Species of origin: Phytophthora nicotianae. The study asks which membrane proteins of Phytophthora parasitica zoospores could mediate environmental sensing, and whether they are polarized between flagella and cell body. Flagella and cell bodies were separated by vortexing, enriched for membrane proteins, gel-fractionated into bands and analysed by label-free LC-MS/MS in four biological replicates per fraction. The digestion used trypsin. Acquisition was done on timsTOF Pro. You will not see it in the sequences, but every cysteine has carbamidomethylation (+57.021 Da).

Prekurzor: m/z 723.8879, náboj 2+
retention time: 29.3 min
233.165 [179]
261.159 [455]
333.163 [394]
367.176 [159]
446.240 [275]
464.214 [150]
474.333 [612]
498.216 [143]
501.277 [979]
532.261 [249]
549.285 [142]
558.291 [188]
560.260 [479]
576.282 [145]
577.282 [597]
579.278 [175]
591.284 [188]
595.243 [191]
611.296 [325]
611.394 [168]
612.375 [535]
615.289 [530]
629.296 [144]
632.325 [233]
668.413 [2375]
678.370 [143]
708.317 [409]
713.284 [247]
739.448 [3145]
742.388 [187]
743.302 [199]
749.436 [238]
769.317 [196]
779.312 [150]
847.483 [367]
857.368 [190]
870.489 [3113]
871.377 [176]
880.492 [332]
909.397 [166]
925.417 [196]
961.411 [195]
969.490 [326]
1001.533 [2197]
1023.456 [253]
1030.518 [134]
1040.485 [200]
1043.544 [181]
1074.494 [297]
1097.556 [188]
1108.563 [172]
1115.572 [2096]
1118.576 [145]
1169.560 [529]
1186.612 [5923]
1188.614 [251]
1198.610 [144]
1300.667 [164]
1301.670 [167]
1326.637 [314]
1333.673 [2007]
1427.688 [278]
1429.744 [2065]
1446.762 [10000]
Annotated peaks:
- y4, 474.333
- y5, 611.394
- y6, 668.413
- y7, 739.448
- y8, 870.489
- y9, 1001.533
- y9^2+, 501.277
- y10, 1115.572
- y10^2+, 558.291
- y11, 1186.612
- y12, 1333.673
- b2, 261.159
- b4, 446.240
- b5, 577.282
- b6, 708.317
- b10, 1074.494
- b12, 1300.667
- y10-H2O, 1097.556
- y10-H2O^2+, 549.285
- b5-NH3, 560.260
- b11-H2O, 1169.560
- a2, 233.165
- p, 1446.762
- AGHT internal, 367.176
- b12 iso1, 1301.670
Peptide call: LFANMMAGHTLLK, probability 0.99
Mods: none; Calculated monoisotopic mass: 1445.7523 Da; Precursor error: +6.2 ppm; Backbone bonds with an ion: 11 of 12; Source protein: ATP synthase subunit a (atp6, A0A222AK73); Protein positions: 167-179; Organism: Phytophthora nicotianae; Precursor neutral mass: 1445.761 Da; Order not shown by the fragments: none